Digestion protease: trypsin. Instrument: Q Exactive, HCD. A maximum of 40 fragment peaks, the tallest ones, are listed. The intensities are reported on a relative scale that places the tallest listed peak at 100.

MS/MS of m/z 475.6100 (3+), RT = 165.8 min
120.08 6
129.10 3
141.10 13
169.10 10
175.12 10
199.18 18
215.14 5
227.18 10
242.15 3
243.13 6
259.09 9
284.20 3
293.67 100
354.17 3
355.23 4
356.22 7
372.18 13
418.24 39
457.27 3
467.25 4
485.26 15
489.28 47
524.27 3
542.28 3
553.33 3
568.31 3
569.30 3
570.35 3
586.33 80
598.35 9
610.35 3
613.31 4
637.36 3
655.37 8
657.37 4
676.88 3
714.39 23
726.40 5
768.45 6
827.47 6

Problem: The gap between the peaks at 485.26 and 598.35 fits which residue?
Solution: Measured gap 113.09 versus residue mass 113.08: a match to leucine or isoleucine (L/I).

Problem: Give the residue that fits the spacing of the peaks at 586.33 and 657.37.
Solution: Gap of 71.04 observed, consistent with residue mass 71.04 for alanine (A).

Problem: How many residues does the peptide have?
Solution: Residues: 14.

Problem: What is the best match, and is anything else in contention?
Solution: LLEEILGAPAGSVR
Conf.: almost certain

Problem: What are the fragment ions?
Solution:
141.10 int AP-CO
169.10 int AP
175.12 y1
199.18 a2
215.14 int LE-CO
227.18 b2
242.15 int LGA
243.13 int LE
259.09 int EE
284.20 int ILG
293.67 y6++
354.17 int LEE-H2O
355.23 int ILGA
356.22 b3
372.18 int LEE
418.24 y4
457.27 a4
467.25 b4-H2O
485.26 b4
489.28 y5
569.30 y6-NH3
570.35 a5
586.33 y6
598.35 b5
657.37 y7
714.39 y8
768.45 b7
827.47 y9